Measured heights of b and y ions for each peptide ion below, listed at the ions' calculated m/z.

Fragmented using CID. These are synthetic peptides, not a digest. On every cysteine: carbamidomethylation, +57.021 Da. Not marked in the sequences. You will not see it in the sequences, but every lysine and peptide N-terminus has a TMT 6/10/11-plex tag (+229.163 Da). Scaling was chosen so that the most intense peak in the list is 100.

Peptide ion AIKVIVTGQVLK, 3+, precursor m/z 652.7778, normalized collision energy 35
294.718 1 y3++
301.207 3 b1
376.276 30 y1
386.278 15 b3++
387.258 1 y5++
414.291 5 b2
435.812 41 b4++
487.316 2 y7++
489.360 66 y2
492.355 100 b5++
541.889 73 b6++
543.858 2 y8++
588.428 38 y3
592.413 41 b7++
593.392 27 y9++
620.923 17 b8++
684.953 90 b9++
716.487 11 y4
734.487 74 b10++
771.549 8 b3
773.508 35 y5
791.029 15 b11++
828.563 6 y11++
870.618 3 b4
874.556 35 y6
973.624 20 y7
983.702 5 b5
1082.770 5 b6
1086.708 6 y8
1183.818 2 b7
1185.777 2 y9
1240.839 1 b8

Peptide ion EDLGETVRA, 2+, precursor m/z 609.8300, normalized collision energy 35
246.156 1 y2
345.224 3 y3
359.213 11 b1
446.272 31 y4
474.240 98 b2
565.306 59 b8++
587.324 26 b3
632.336 10 y6
644.345 11 b4
745.420 100 y7
773.388 47 b5
860.447 14 y8
874.436 20 b6
973.504 9 b7

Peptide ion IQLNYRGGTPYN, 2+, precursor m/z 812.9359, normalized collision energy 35
296.124 2 y2
343.254 40 b1
393.177 22 y3
471.313 38 b2
494.225 2 y4
509.306 23 b6++
537.817 6 b7++
566.327 10 b8++
577.783 1 y10++
584.397 22 b3
608.267 10 y6
616.851 48 b9++
641.812 3 y11++
665.377 14 b10++
698.440 41 b4
746.909 100 b11++
764.369 13 y7
861.503 17 b5
927.432 15 y8
1017.604 15 b6
1041.475 26 y9
1074.626 2 b7
1131.647 4 b8
1154.559 22 y10
1232.695 32 b9
1282.617 35 y11

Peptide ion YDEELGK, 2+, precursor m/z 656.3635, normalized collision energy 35
376.276 39 y1
393.234 17 b1
433.297 35 y2
508.260 100 b2
546.381 44 y3
637.303 32 b3
675.424 26 y4
766.346 47 b4
804.466 79 y5
879.430 29 b5
919.493 37 y6
936.451 20 b6

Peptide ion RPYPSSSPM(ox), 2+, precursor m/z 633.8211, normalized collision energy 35
263.106 61 y2
350.138 8 y3
372.224 4 b4++
386.271 37 b1
415.740 6 b5++
437.170 5 y4
459.256 14 b6++
502.772 66 b7++
524.202 1 y5
551.298 36 b8++
621.255 18 y6
646.387 23 b3
743.440 2 b4
784.318 2 y7
830.472 8 b5
881.371 25 y8
917.504 17 b6
1004.536 100 b7
1101.589 1 b8

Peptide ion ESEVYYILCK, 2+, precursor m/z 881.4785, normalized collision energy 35
359.213 26 b1
376.276 29 y1
446.245 17 b2
536.306 74 y2
575.287 99 b3
649.390 100 y3
674.356 80 b4
762.474 67 y4
837.419 86 b5
925.538 76 y5
1000.482 90 b6
1088.601 96 y6
1113.567 80 b7
1187.670 49 y7
1226.651 42 b8
1316.712 14 y8
1386.681 11 b9
1403.744 40 y9

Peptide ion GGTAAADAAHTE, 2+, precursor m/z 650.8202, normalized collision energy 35
249.108 3 y2
386.167 16 y3
428.693 1 y9++
445.261 2 b3
457.204 5 y4
507.728 1 y11++
516.298 5 b4
526.770 80 b10++
528.241 33 y5
577.294 100 b11++
587.335 14 b5
643.268 70 y6
658.372 4 b6
714.305 1 y7
773.399 48 b7
785.342 1 y8
844.436 20 b8
915.473 84 b9
957.427 1 y10
1052.532 4 b10

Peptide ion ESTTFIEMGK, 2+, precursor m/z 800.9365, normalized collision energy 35
359.213 32 b1
376.276 31 y1
433.297 53 y2
446.245 29 b2
477.270 3 y6++
547.292 24 b3
564.338 100 y3
621.834 3 y9++
648.340 37 b4
693.380 86 y4
795.409 16 b5
806.464 18 y5
908.493 58 b6
953.533 53 y6
1037.535 100 b7
1054.580 43 y7
1155.628 24 y8
1168.576 32 b8
1225.597 16 b9
1242.660 59 y9

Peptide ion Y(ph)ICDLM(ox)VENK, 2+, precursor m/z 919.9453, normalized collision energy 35
376.276 49 y1
433.236 2 y5++
473.200 33 b1
489.778 17 y6++
490.319 37 y2
586.284 16 b2
619.361 26 y3
627.307 1 y8++
718.430 26 y4
746.315 17 b3
861.342 100 b4
865.465 20 y5
974.426 27 b5
978.549 48 y6
1093.576 8 y7
1121.461 17 b6
1220.529 11 b7
1253.607 28 y8
1349.572 18 b8
1366.691 10 y9
1463.615 23 b9

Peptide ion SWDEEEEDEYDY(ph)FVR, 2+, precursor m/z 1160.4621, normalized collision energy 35
421.256 5 y3
503.282 8 b2
593.726 1 y8++
618.308 91 b3
658.248 4 y9++
664.285 67 y4
747.351 34 b4
779.312 6 y5
787.290 5 y11++
851.811 3 y12++
876.394 31 b5
909.325 5 y13++
942.376 33 y6
1002.365 7 y14++
1005.436 26 b6
1071.418 40 y7
1134.479 48 b7
1186.445 28 y8
1249.506 100 b8
1315.488 6 y9
1378.548 29 b9
1444.530 16 y10
1541.612 16 b10
1573.573 4 y11
1656.639 50 b11
1702.616 15 y12
1817.643 11 y13
1899.668 4 b12